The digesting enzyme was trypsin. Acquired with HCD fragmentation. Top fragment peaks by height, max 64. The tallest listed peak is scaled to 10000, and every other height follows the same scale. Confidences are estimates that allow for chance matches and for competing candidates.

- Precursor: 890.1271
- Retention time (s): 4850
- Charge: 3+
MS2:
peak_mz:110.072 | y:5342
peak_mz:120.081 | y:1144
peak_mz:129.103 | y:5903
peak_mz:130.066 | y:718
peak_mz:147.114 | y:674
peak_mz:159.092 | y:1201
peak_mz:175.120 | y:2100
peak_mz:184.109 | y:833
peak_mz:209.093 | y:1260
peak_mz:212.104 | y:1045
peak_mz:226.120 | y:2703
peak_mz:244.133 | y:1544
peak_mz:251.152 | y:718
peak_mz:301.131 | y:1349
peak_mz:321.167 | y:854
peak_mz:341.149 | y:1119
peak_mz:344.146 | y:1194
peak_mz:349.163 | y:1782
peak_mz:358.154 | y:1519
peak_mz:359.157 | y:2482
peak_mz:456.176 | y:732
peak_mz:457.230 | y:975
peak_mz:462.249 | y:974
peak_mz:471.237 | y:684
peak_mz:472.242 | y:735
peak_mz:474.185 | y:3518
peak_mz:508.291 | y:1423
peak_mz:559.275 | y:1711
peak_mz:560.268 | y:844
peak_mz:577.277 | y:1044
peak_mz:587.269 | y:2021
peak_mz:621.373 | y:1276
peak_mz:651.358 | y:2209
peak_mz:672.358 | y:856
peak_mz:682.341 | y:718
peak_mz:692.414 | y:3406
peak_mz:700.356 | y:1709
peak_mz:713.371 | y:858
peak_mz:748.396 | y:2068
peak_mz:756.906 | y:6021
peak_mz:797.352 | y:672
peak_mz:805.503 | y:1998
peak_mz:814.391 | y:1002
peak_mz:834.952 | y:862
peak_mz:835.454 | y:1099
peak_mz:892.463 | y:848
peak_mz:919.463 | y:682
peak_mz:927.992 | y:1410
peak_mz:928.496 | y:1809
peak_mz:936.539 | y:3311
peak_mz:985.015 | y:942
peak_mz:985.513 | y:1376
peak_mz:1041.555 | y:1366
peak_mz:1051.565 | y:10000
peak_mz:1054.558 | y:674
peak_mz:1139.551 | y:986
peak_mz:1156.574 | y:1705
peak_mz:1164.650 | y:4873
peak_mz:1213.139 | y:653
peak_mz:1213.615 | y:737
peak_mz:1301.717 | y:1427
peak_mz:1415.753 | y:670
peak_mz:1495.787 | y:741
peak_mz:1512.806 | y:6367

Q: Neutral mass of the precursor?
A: The expression (m/z − 1.00728) × 3 evaluates to 2667.359 Da.

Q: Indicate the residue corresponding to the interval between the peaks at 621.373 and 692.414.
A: The gap amounts to 71.041; the matching residue is alanine (A) at residue mass 71.037.

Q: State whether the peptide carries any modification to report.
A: None.

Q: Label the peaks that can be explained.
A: y_1 = 175.120; y_4 = 508.291; y_5 = 621.373; y_6 = 692.414; y_7 = 805.503; y_8 = 936.539; y_9 = 1051.565; y_10 = 1164.650; y_11 = 1301.717; y_11^2 = 651.358; y_12 = 1415.753; y_13 = 1512.806; y_13^2 = 756.906; y_15^2 = 834.952; y_16^2 = 927.992; y_17^2 = 985.015; y_18^2 = 1041.555; b_2 = 244.133; b_3 = 359.157; b_4 = 474.185; b_5 = 587.269; b_6 = 700.356; b_7 = 814.391; b_10 = 1156.574; y_13-NH3 = 1495.787; y_13-NH3^2 = 748.396; b_2-H2O = 226.120; b_3-H2O = 341.149; b_4-H2O = 456.176; b_6-H2O = 682.341; b_10-NH3 = 1139.551; a_5 = 559.275; a_6 = 672.358; internal-PN-CO = 184.109; internal-PN = 212.104; internal-HI = 251.152; internal-NW = 301.131; internal-DDI = 344.146; internal-PNH = 349.163; internal-NWG = 358.154; internal-DDIL = 457.230; internal-PNHI = 462.249; internal-LNWG = 471.237; internal-KDDI = 472.242; internal-PNHID = 577.277; imm(H) = 110.072; imm(F) = 120.081; imm(W) = 159.092; y_15^2 M+1 = 835.454; y_16^2 M+1 = 928.496; y_17^2 M+1 = 985.513

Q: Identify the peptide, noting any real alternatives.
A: DKDDILNWGVPNHIDMIALSFVR (high)

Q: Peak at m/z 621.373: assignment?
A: The identity of the m/z 621.373 peak is y_5: the last 5 residues (LSFVR), charge 1+.